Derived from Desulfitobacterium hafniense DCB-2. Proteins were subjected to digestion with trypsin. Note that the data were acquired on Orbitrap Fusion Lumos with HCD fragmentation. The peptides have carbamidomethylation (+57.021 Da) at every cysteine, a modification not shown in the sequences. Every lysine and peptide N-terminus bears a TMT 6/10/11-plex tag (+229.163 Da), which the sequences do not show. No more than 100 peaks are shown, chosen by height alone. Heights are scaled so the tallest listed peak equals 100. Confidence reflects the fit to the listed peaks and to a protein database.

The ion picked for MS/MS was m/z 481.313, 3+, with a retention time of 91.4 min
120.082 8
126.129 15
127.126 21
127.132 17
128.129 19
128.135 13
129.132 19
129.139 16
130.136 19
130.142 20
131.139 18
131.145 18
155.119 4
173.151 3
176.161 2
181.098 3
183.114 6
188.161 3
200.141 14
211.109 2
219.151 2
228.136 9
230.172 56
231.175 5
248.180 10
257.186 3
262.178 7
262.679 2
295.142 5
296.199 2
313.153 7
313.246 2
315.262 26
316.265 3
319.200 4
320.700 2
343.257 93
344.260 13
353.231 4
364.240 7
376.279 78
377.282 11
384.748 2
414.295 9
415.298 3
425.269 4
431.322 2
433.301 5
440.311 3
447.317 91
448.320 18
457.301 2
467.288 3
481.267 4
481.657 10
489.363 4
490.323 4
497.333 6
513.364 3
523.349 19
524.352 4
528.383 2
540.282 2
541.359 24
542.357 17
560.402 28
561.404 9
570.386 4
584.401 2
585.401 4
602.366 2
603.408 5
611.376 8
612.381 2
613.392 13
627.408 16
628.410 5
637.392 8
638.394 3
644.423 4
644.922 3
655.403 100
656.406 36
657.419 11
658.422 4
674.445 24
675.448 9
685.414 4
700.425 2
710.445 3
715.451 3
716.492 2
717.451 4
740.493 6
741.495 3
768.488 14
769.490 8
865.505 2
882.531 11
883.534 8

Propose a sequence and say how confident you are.
#1 IPTNINLAK (prob. 99%)

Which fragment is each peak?
y1 376.28, y2 447.32, y3 560.40, y4 674.45, b1 343.26, b2 440.31, b3 541.36, b4 655.40, b5 768.49, b6 882.53, y4-NH3 657.42, b3-H2O 523.35, b4-H2O 637.39, b6-NH3 865.51, a1 315.26, a3 513.36, a4 627.41, a5 740.49, internal-NI-CO 200.14, internal-NI 228.14, internal-PTN-H2O 295.14, internal-PTN 313.15, internal-PTNIN 540.28, tag ion 230.17, reporter ion 126.13, reporter ion 127.13, reporter ion 127.13, reporter ion 128.13, reporter ion 128.14, reporter ion 129.13, reporter ion 129.14, reporter ion 130.14, reporter ion 130.14, reporter ion 131.14, reporter ion 131.15, tag ion iso1 231.18, a1 iso1 316.27, b1 iso1 344.26, y1 iso1 377.28, y2 iso1 448.32, b3-H2O iso1 524.35, y3 iso1 561.40, a4 iso1 628.41, b4-H2O iso1 638.39, b4 iso1 656.41, y4-NH3 iso1 658.42, y4 iso1 675.45, a5 iso1 741.50, b5 iso1 769.49, b6 iso1 883.53

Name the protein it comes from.
GCN5-related N-acetyltransferase (Dhaf_3210, B8G1H7), residues 109 to 117.

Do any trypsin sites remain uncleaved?
None were missed.

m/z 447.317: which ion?
m/z 447.317 is labelled y2, which refers to the last 2 residues (AK), charge 1+.